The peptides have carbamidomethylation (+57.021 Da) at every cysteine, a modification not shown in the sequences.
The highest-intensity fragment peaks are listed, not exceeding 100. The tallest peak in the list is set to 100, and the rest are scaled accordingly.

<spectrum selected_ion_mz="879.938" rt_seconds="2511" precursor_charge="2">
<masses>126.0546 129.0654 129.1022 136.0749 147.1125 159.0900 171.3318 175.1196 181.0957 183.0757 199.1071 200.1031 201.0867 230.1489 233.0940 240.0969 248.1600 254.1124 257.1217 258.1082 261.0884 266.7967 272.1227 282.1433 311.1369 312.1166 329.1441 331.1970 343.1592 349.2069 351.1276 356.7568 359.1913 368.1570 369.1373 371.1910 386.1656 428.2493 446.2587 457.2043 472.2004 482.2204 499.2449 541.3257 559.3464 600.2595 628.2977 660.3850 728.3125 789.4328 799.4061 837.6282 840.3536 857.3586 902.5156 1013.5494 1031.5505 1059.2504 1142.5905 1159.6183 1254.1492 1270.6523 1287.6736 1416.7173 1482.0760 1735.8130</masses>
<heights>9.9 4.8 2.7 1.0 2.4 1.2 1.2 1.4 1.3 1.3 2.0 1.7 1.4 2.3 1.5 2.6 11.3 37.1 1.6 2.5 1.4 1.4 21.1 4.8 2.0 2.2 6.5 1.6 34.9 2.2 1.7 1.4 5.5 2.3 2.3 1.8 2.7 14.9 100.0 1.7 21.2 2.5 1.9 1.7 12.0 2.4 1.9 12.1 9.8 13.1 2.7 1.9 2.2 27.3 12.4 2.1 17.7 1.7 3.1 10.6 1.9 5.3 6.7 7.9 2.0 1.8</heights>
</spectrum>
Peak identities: 147.11 = y1, 248.16 = y2, 349.21 = y3, 446.26 = y4, 559.35 = y5, 660.39 = y6, 789.43 = y7, 902.52 = y8, 1031.55 = y9, 1159.62 = y10, 1287.67 = y11, 1416.72 = y12, 272.12 = b2, 343.16 = b3, 472.20 = b4, 600.26 = b5, 728.31 = b6, 857.36 = b7, 129.10 = y1-18, 230.15 = y2-18, 331.20 = y3-18, 428.25 = y4-18, 541.33 = y5-18, 1013.55 = y9-18, 1142.59 = y10-17, 1270.65 = y11-17, 799.41 = y14-18^2, 254.11 = b2-18, 181.10 = int. PT-18, 183.08 = int. AE-18, 199.11 = int. PT, 200.10 = int. QA, 201.09 = int. AE, 240.10 = int. EQ-18, 257.12 = int. QQ, 258.11 = int. EQ, 329.14 = int. QAE, 368.16 = int. EQQ-18, 371.19 = int. QEL, 386.17 = int. EQQ, 457.20 = int. QAEQ, 499.24 = int. QQEL
Potential peptides:
#1 (ac)-TQAEQQELETLPTTK [firm, 99%]
Chemical formula: C74H123N19O30
Calculated monoisotopic mass: 1757.8683 Da
Intensity explained: 88%
Measured neutral mass: 1757.861 Da

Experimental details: The sample is from Homo sapiens. Fragmentation by HCD.